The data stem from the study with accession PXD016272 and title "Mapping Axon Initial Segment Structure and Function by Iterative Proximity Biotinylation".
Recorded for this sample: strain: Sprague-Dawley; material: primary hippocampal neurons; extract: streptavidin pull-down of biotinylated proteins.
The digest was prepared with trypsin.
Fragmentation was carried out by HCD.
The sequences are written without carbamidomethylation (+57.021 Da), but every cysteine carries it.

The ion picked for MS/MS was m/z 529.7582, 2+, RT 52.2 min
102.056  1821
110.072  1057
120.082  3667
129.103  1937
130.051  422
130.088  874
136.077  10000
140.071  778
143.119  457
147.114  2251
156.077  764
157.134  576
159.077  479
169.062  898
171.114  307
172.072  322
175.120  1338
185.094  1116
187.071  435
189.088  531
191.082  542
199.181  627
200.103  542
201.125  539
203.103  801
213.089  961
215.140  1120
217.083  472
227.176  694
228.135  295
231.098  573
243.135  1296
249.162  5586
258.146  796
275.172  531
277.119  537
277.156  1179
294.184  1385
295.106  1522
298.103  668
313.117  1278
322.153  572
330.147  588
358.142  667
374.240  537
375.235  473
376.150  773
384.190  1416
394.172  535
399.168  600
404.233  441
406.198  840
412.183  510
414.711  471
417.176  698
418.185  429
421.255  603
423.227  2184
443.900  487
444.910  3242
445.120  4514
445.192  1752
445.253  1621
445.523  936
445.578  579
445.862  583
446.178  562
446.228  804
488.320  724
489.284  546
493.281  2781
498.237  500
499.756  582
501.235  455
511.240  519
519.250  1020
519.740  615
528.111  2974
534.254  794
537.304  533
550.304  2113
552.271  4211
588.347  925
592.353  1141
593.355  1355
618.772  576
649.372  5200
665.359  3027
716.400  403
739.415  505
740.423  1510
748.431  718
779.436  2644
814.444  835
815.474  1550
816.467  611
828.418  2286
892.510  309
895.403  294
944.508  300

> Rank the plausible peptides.
ETYLEFEK (99%)

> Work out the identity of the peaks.
y1 = 147.11 | y3 = 423.23 | y4 = 552.27 | y5 = 665.36 | y6 = 828.42 | y6^2 = 414.71 | b2 = 231.10 | y1-18 = 129.10 | y1-17 = 130.09 | y2-18 = 258.15 | y3-17 = 406.20 | y4-18 = 534.25 | b2-18 = 213.09 | b3-18 = 376.15 | a1 = 102.06 | a2 = 203.10 | internal LEFE = 519.25 | imm. F = 120.08 | imm. Y = 136.08

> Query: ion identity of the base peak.
m/z 136.077 is assigned as imm. Y, that is, the immonium ion of tyrosine.